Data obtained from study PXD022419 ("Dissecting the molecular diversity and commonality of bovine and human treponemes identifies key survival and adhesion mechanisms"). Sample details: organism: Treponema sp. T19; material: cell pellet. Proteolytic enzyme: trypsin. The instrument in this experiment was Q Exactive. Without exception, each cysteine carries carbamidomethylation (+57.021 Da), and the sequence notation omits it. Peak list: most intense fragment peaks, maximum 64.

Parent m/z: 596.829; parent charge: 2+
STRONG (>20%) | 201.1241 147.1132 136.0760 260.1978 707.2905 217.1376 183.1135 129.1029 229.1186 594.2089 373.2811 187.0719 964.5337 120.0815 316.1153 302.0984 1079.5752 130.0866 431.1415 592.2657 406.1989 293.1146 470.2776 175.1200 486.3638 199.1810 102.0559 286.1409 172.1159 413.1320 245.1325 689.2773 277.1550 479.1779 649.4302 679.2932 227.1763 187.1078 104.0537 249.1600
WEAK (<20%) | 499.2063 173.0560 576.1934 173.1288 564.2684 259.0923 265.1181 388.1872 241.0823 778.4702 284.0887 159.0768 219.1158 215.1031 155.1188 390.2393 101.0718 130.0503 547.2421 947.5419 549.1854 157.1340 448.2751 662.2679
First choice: IDGEEYLILK
Confidence in the match: 0.99
Mods: none; Observed mass: 1191.643 Da
Annotated peaks: 102.0559: immonium E, 129.1029: y1-H2O+, 130.0866: y1-NH3+, 136.0760: immonium Y, 147.1132: y1+, 201.1241: a2+, 229.1186: b2+, 260.1978: y2+, 284.0887: int DGE-H2O, 286.1409: b3+, 302.0984: int DGE, 316.1153: int GEE, 373.2811: y3+, 388.1872: int EYL-H2O, 390.2393: int YLI, 406.1989: int EYL, 431.1415: int DGEE, 479.1779: int GEEY, 486.3638: y4+, 649.4302: y5+, 679.2932: a6+, 689.2773: b6-H2O+, 707.2905: b6+, 778.4702: y6+, 964.5337: y8+, 1079.5752: y9+